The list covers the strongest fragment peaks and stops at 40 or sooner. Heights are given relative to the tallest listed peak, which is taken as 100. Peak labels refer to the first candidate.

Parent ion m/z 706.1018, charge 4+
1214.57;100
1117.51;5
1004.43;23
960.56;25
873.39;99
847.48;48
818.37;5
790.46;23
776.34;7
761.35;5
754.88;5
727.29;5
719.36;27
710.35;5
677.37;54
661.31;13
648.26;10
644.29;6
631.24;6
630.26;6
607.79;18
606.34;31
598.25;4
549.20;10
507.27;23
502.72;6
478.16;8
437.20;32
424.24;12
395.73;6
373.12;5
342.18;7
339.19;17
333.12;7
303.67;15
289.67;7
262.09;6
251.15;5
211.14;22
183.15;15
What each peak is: int PL-CO at 183.15, int PL at 211.14, b2 at 251.15, int NM[Oxidation] at 262.09, b5^2+ at 303.67, int NM[Oxidation]A at 333.12, b6^2+ at 339.19, int PLM at 342.18, b7^2+ at 395.73, b8^2+ at 424.24, y7^2+ at 437.20, int SENM[Oxidation] at 478.16, y8^2+ at 502.72, b4 at 507.27, int PDQQE at 598.25, b5 at 606.34, y10^2+ at 607.79, y5-NH3 at 644.29, y5 at 661.31, b6 at 677.37, b13-H2O^2+ at 710.35, b13^2+ at 719.36, int PDQQEE at 727.29, b14^2+ at 754.88, y6 at 776.34, b7 at 790.46, b8 at 847.48, y7 at 873.39, b9 at 960.56, y8 at 1004.43, y9 at 1117.51, y10 at 1214.57
ID: HIQQVALGISENM[Oxidation]AVPLMPDQQEEK 99%
Modified residues: oxidation on M13; Molecular formula: C120H197N33O41S2; Theoretical neutral mass: 2820.3786 Da; Mass error: -0.2 ppm; Share of listed intensity explained: 93%; Source protein: Kinesin-like protein KIF6 (KIF6, Q6ZMV9); Location: 614-638; Taxon: Homo sapiens

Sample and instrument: The sample was obtained from Homo sapiens. Protease used: trypsin. Fragmented using HCD.